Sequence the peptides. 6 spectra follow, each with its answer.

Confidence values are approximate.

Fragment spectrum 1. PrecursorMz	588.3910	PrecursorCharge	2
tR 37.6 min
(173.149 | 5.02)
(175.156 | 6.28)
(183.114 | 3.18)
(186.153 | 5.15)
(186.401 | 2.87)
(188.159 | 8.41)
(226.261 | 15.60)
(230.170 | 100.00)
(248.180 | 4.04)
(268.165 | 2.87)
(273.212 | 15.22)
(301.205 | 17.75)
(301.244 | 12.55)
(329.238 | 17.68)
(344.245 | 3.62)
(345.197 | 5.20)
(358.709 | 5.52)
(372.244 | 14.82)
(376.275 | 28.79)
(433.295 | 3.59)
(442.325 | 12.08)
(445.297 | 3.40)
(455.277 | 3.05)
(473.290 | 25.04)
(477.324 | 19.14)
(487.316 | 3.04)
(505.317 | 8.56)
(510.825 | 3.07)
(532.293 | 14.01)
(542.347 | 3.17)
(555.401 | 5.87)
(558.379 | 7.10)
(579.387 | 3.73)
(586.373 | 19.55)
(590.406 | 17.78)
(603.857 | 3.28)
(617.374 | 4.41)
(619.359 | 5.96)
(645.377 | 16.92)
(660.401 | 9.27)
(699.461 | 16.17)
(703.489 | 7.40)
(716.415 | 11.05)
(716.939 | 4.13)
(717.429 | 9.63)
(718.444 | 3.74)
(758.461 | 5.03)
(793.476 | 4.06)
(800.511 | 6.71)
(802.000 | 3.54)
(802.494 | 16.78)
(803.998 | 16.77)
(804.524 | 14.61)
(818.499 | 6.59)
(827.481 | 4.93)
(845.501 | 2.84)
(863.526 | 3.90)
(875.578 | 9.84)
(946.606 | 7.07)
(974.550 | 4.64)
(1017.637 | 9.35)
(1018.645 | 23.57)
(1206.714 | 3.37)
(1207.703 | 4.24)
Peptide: [TMT6plex]-AATILTK[TMT6plex]
Chance of being right: 99%
Marked peaks: cleaved tag = 230.17; y1 = 376.28; b3 = 473.29; b4 = 586.37; y2 = 477.32; y3 = 590.41; b1 = 301.21; b5 = 699.46; a1 = 273.21; b2 = 372.24; y5 = 804.52; y6 = 875.58; y4 = 703.49; a4 = 558.38; b6 = 800.51; parent-H2O(2+) = 579.39; a2 = 344.25; a3 = 445.30; b3-H2O = 455.28

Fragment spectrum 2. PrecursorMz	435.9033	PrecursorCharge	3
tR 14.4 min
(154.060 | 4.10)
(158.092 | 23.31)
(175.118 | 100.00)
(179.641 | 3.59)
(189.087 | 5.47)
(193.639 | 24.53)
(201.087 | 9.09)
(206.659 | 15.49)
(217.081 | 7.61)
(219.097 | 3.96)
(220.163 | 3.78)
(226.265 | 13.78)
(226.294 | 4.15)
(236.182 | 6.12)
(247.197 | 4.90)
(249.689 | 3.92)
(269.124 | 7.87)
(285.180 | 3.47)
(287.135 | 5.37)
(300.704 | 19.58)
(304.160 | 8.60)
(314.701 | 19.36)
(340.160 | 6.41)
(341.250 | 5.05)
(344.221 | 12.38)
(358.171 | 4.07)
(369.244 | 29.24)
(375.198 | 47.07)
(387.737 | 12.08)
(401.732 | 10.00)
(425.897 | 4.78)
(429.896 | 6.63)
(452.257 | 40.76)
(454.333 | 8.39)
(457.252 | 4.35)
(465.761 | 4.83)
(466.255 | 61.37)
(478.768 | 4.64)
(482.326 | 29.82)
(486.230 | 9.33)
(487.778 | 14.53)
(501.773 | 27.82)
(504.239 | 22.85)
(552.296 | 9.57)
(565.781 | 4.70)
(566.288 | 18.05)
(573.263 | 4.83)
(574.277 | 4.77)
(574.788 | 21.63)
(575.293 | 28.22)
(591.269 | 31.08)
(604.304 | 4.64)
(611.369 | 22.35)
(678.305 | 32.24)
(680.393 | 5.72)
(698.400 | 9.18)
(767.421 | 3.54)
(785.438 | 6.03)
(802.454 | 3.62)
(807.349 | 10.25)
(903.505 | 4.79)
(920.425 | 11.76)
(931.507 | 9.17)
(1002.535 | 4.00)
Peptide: [TMT6plex]-RLESSEAER
Chance of being right: 99%
Marked peaks: y1 = 175.12; b6(2+) = 466.26; y3 = 375.20; y6 = 678.31; y5 = 591.27; b2-NH3 = 482.33; b7(2+) = 501.77; b1(2+) = 193.64; y1-NH3 = 158.09; y4 = 504.24; b3-NH3 = 611.37; b3(2+) = 314.70; b8(2+) = 566.29; y8 = 920.43; y7 = 807.35; b5(2+) = 401.73; y4-H2O = 486.23; b4-NH3 = 698.40; b6 = 931.51; EA internal = 201.09; y2 = 304.16; ES internal = 217.08; parent-H2O(3+) = 429.90; b5-NH3 = 785.44; ES-CO internal = 189.09; y2-NH3 = 287.14; y5-H2O = 573.26; a6 = 903.51; b6-H2O(2+) = 457.25; y3-NH3 = 358.17; b7 = 1002.54; b5 = 802.45

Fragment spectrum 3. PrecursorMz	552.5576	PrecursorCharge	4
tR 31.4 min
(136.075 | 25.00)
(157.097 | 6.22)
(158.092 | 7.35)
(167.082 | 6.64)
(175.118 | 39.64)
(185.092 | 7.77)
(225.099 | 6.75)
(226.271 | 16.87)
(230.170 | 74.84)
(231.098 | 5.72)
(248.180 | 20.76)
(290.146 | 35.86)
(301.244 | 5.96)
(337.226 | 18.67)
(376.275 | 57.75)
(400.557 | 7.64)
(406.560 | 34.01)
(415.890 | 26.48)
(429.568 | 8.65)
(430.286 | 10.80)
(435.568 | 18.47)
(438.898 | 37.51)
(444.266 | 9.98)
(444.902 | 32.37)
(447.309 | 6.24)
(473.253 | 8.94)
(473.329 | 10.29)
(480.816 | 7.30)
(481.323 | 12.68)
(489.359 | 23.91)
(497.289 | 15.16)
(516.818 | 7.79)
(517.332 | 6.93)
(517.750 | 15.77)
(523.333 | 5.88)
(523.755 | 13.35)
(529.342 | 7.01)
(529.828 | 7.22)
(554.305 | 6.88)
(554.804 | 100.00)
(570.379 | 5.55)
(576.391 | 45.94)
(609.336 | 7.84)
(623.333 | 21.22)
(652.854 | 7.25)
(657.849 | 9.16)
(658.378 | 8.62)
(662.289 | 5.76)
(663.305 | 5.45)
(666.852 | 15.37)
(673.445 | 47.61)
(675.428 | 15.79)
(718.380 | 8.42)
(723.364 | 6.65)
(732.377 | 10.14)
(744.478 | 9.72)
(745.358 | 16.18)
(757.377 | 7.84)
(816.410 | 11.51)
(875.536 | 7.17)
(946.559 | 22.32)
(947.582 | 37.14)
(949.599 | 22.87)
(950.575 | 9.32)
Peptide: [TMT6plex]-ENYK[TMT6plex]DHSMAPSLK[TMT6plex]
Chance of being right: 99%
Marked peaks: b5(2+) = 554.80; cleaved tag = 230.17; y1 = 376.28; y4 = 673.45; y3 = 576.39; b7(3+) = 444.90; b6(3+) = 415.89; imm Y = 136.08; y2 = 489.36; b6(2+) = 623.33; y4(2+) = 337.23; b7(2+) = 666.85; b4(2+) = 497.29; b10(2+) = 816.41; b8(2+) = 732.38; y5 = 744.48; b7-H2O(2+) = 657.85; b2 = 473.25; PS internal = 185.09; y6 = 875.54; HS internal = 225.10; b8-H2O(2+) = 723.36; PS-H2O internal = 167.08; PS-CO internal = 157.10

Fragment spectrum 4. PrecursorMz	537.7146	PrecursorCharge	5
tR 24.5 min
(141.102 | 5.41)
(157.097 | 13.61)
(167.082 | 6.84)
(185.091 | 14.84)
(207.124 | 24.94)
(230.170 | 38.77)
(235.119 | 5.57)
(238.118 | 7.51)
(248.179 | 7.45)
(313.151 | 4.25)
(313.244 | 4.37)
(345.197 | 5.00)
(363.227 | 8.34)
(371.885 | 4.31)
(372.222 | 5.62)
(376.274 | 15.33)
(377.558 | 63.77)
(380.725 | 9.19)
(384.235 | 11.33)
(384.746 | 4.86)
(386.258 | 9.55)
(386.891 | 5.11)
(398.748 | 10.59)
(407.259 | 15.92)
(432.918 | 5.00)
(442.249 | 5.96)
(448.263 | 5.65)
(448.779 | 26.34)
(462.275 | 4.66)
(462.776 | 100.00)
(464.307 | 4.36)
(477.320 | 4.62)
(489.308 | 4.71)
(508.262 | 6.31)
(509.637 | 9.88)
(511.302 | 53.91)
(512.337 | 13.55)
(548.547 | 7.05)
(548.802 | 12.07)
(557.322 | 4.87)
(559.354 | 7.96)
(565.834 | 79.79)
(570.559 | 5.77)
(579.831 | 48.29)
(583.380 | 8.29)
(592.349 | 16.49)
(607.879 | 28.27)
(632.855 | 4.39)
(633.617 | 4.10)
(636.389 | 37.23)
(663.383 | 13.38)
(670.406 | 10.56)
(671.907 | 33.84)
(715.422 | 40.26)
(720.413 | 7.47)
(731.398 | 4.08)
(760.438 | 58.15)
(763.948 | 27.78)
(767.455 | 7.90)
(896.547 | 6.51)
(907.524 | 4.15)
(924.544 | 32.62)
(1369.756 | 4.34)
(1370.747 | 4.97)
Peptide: [TMT6plex]-LRPEAQPHPSAGPK[TMT6plex]PAESK[TMT6plex]
Chance of being right: 99%
Marked peaks: b6(2+) = 462.78; y5 = 760.44; b7(2+) = 511.30; b8(2+) = 579.83; y10(2+) = 715.42; cleaved tag = 230.17; y8(2+) = 636.39; y9(2+) = 671.91; b6 = 924.54; y7(2+) = 607.88; y11(2+) = 763.95; PH-CO internal = 207.12; y3 = 592.35; y1 = 376.27; PS internal = 185.09; PS-CO internal = 157.10; GPK[TMT6plex] internal = 512.34; y4 = 663.38; b5(2+) = 398.75; y11(3+) = 509.64; y5(2+) = 380.73; b4(2+) = 363.23; y6(2+) = 559.35; PSAGPK[TMT6plex] internal = 767.46; PS-H2O internal = 167.08; a6 = 896.55; PH internal = 235.12; b8(3+) = 386.89; PSAG internal = 313.15; b6-NH3 = 907.52

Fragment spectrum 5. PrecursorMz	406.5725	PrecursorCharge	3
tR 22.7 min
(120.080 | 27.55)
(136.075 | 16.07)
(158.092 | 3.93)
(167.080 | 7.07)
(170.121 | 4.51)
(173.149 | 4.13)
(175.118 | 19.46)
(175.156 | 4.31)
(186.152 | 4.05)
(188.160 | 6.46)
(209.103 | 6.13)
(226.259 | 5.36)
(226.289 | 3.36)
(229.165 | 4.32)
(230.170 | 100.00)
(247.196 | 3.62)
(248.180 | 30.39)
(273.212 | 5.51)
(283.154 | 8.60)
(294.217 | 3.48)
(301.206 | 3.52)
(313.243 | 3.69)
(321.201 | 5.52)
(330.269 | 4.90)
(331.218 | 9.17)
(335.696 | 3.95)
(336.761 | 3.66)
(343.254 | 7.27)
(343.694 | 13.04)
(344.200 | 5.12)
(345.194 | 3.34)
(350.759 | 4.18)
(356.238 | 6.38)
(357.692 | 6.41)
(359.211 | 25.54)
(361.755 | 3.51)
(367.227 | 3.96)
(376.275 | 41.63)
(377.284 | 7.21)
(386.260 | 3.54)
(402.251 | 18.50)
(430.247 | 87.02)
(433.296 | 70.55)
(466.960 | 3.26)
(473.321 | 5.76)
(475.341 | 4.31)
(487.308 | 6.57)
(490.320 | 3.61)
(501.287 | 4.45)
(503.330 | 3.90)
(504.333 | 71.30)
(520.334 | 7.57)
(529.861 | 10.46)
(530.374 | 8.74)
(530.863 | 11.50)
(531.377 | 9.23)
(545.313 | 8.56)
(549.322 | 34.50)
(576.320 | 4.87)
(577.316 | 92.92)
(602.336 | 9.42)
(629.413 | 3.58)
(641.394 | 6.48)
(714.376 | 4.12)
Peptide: [TMT6plex]-EAFHAGK[TMT6plex]
Chance of being right: 99%
Marked peaks: cleaved tag = 230.17; b3 = 577.32; b2 = 430.25; y3 = 504.33; y2 = 433.30; y1 = 376.28; a3 = 549.32; imm F = 120.08; b1 = 359.21; a2 = 402.25; a1 = 331.22; y3-NH3 = 487.31; y4 = 641.39; b4(2+) = 357.69; HA internal = 209.10; y4(2+) = 321.20; b4 = 714.38

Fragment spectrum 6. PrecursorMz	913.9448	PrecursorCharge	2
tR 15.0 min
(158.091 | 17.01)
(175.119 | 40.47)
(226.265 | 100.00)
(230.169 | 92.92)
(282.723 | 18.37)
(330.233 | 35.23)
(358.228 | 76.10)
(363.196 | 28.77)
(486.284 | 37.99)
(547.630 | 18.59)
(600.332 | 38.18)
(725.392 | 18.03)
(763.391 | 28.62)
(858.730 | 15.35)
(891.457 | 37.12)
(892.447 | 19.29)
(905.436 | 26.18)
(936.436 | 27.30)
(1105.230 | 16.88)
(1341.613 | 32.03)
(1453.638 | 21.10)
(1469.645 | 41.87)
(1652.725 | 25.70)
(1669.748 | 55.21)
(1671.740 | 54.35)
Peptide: [TMT6plex]-QQNYQQTSQETSR
Chance of being right: 99%
Marked peaks: cleaved tag = 230.17; b1 = 358.23; y12 = 1469.65; y1 = 175.12; b3 = 600.33; b2 = 486.28; b5 = 891.46; a1 = 330.23; y11 = 1341.61; y3 = 363.20; b4 = 763.39; y8 = 936.44; parent-NH3(2+) = 905.44; y1-NH3 = 158.09

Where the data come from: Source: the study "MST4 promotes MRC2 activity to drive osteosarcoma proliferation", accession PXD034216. The sample was taken from Homo sapiens. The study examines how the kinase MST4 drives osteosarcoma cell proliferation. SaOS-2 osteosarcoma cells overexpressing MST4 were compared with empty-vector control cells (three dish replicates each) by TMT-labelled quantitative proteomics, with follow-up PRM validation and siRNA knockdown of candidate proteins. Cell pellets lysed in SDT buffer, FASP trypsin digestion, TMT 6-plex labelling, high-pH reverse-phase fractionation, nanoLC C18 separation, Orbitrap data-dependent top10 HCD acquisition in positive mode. The sample: strain: SaOS-2; material: osteosarcoma cells; tmt mix: MST4 overexpression and empty vector control, three replicates each. For digestion, trypsin was used. Spectra were recorded on Orbitrap Fusion using HCD fragmentation.